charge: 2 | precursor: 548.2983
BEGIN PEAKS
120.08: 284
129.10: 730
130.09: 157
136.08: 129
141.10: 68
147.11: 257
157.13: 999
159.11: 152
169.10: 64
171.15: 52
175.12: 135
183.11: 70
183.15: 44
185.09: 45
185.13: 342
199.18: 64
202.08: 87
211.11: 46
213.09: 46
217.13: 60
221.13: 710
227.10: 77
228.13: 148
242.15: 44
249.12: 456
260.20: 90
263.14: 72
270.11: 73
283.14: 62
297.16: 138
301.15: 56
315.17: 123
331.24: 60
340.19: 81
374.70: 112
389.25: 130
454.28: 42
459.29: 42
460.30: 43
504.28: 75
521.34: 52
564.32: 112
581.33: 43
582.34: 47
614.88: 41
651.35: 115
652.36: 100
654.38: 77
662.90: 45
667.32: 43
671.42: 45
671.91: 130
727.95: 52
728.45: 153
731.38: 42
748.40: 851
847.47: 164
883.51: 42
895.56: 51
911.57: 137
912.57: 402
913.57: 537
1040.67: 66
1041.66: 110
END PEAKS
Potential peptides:
1) TFVPFDTLR [almost certain]
Modified residues: none | Precursor error: +5.5 ppm | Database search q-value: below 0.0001 | Precursor neutral mass: 1094.582 Da
Identified fragments: immonium F 120.08, y1 175.12, a2 221.13, b2 249.12, y6++ 374.70, y3 389.25, y4 504.28, y5 651.35, y6-NH3 731.38, y6 748.40, y7 847.47

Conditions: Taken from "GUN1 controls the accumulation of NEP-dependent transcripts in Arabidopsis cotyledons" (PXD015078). Organism(s): Arabidopsis thaliana. The sample: strain: Col-0; genotype: wild type; material: seedlings (cotyledons); treatment: lincomycin; time: 6 days after sowing; extract: soluble protein fraction. The digesting enzyme was trypsin. The experiment used Q Exactive as its mass spectrometer.